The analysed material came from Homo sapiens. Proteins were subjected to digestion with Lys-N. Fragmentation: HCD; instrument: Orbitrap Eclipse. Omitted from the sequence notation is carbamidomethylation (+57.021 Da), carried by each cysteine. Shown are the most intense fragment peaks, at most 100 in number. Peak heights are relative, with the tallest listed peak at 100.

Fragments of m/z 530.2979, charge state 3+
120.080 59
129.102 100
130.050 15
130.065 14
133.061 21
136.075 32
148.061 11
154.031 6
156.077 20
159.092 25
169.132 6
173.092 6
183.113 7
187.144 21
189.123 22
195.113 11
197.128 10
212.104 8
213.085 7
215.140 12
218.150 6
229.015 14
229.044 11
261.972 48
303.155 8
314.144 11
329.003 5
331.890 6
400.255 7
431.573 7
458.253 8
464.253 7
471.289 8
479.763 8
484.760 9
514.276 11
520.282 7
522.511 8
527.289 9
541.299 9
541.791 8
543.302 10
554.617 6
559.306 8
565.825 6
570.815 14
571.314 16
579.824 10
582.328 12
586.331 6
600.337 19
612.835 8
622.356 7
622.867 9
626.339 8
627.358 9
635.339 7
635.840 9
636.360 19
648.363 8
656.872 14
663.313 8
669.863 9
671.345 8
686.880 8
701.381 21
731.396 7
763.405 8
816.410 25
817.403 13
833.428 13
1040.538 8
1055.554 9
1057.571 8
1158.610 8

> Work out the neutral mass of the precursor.
Taking the proton mass 1.00728 off the m/z and then multiplying by 3 gives 1587.872 Da.

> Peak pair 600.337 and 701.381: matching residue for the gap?
gap=101.044; residue=threonine (T); residue mass=101.048

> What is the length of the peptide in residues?
Peptide length = 15 residues.

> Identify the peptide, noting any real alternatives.
KASLAETDKITLEVA
Confidence: 0.99

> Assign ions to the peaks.
189.12,y2
400.26,b4
471.29,b5
600.34,b6
701.38,b7
816.41,b8
1057.57,b10
579.82,b11++
636.36,b12++
183.11,b2-NH3
582.33,b6-H2O
570.82,b11-H2O++
571.31,b11-NH3++
627.36,b12-H2O++

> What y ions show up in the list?
y2.

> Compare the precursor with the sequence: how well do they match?
Using the theoretical m/z of 530.2979, one obtains an error of -0.1 ppm.